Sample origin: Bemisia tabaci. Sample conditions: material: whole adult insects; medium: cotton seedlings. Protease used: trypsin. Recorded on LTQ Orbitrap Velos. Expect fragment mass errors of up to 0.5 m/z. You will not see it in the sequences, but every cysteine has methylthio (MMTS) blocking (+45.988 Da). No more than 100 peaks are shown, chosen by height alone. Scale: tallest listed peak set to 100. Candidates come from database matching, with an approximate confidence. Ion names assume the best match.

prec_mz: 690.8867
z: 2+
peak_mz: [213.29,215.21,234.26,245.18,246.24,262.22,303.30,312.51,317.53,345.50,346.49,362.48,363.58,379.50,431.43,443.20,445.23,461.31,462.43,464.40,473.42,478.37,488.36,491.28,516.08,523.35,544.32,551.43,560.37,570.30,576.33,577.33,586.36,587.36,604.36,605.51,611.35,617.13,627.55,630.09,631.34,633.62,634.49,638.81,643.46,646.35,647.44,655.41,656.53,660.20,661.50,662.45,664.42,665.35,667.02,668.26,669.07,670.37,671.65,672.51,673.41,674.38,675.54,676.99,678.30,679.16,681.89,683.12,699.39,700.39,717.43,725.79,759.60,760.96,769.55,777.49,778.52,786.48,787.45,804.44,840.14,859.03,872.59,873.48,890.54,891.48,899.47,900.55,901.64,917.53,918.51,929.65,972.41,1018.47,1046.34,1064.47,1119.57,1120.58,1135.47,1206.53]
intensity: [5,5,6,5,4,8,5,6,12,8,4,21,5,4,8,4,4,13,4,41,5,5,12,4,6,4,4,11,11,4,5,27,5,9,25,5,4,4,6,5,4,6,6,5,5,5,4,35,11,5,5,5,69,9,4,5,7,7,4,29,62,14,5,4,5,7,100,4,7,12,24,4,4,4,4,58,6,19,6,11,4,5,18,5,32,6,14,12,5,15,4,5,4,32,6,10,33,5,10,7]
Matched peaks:
mz,ion
464.40,y4
577.33,y5 +L
664.42,y6 +S
777.49,y7 +L
890.54,y8 +L
1018.47,y9 +Q
1119.57,y10 +T
262.22,b2 +NF
491.28,b4 +TQ
604.36,b5 +L
717.43,b6 +L
804.44,b7 +S
917.53,b8 +L
1064.47,b9 +F
646.35,y6-H2O
872.59,y8-H2O
551.43,y10-H2O 2+
245.18,b2-NH3
586.36,b5-H2O
587.36,b5-NH3
699.39,b6-H2O
700.39,b6-NH3
786.48,b7-H2O
899.47,b8-H2O
576.33,a5
560.37,y5-NH3 or y10 2+
681.89,precursor-H2O 2+
605.51,b5 M+1
665.35,y6 M+1
778.52,y7 M+1
891.48,y8 M+1
918.51,b8 M+1
1120.58,y10 M+1
Sequence: NFTQLLSLFAAR - very high
PTMs: none; Molecular formula: C64H101N17O17; Calculated monoisotopic mass: 1379.7561 Da; Precursor error: +2.0 ppm; Explained intensity: 56%; Protein match: EF-hand domain-containing protein (BEMITA_LOCUS13021, A0A9P0FA61); Location: 115-126; Protein's organism: Bemisia tabaci; Neutral mass: 1379.759 Da; Cleavage: one end was not made by the enzyme